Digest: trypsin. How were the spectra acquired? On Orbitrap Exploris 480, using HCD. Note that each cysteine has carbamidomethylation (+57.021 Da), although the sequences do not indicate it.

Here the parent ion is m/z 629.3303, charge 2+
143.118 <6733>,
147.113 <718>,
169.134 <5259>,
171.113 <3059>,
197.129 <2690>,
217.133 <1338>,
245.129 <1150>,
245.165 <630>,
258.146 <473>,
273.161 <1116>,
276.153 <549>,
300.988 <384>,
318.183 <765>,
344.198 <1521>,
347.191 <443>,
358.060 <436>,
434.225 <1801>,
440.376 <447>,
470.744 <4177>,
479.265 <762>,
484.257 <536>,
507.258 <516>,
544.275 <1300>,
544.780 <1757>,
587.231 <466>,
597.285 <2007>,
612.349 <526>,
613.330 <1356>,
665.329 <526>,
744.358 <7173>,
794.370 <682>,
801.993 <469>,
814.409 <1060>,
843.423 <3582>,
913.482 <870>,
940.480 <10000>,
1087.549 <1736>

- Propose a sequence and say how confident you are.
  {"GIFPVFYSAEK": "very high"}

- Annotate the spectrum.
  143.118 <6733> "a2",
147.113 <718> "y1",
169.134 <5259> "int(PV-CO)",
171.113 <3059> "b2",
197.129 <2690> "int(PV)",
217.133 <1338> "int(FP-CO)",
245.129 <1150> "int(FP)",
245.165 <630> "?",
258.146 <473> "y2-H2O",
273.161 <1116> "?",
276.153 <549> "y2",
300.988 <384> "?",
318.183 <765> "b3",
344.198 <1521> "int(FPV)",
347.191 <443> "y3",
358.060 <436> "?",
434.225 <1801> "y4",
440.376 <447> "?",
470.744 <4177> "y8^2",
479.265 <762> "?",
484.257 <536> "?",
507.258 <516> "int(PVFY)",
544.275 <1300> "y9^2",
544.780 <1757> "y9^2 M+1",
587.231 <466> "?",
597.285 <2007> "y5",
612.349 <526> "?",
613.330 <1356> "?",
665.329 <526> "int(PVFYSA)",
744.358 <7173> "y6",
794.370 <682> "?",
801.993 <469> "?",
814.409 <1060> "?",
843.423 <3582> "y7",
913.482 <870> "?",
940.480 <10000> "y8",
1087.549 <1736> "y9"